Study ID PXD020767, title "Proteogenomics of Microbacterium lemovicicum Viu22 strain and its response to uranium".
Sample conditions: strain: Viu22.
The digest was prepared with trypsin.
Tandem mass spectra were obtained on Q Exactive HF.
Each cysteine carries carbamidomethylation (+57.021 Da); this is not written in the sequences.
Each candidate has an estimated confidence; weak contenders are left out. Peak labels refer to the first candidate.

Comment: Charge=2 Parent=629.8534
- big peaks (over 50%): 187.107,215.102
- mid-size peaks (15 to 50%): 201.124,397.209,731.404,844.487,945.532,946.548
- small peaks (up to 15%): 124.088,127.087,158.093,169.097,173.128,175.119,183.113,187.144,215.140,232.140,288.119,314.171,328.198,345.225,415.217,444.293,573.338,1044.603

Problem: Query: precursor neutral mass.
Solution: From (m/z − 1.00728) × 2 we get 1257.692 Da.

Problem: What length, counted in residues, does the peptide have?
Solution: It has 12 residues.

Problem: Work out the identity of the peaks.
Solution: 175.119 = y1 | 232.140 = y2 | 345.225 = y3 | 444.293 = y4 | 573.338 = y5 | 731.404 = y7 | 844.487 = y8 | 945.532 = y9 | 1044.603 = y10 | 215.102 = b2 | 314.171 = b3 | 415.217 = b4 | 158.093 = y1-NH3 | 328.198 = y3-NH3 | 397.209 = b4-H2O | 187.107 = a2 | 173.128 = int. VT-CO | 183.113 = int. VT-H2O | 187.144 = int. TI-CO | 201.124 = int. VT | 215.140 = int. TI | 288.119 = int. TGE

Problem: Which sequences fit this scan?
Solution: DVVTITGEVLGR (0.99)

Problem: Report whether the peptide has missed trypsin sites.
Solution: No missed cleavages.

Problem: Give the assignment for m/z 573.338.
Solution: For m/z 573.338, the assignment is y5: the last 5 residues (EVLGR), charge 1+.

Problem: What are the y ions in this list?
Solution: y1, y2, y3, y4, y5, y7, y8, y9 and y10.

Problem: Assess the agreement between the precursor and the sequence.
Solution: Computed m/z 629.8537, giving -0.5 ppm error.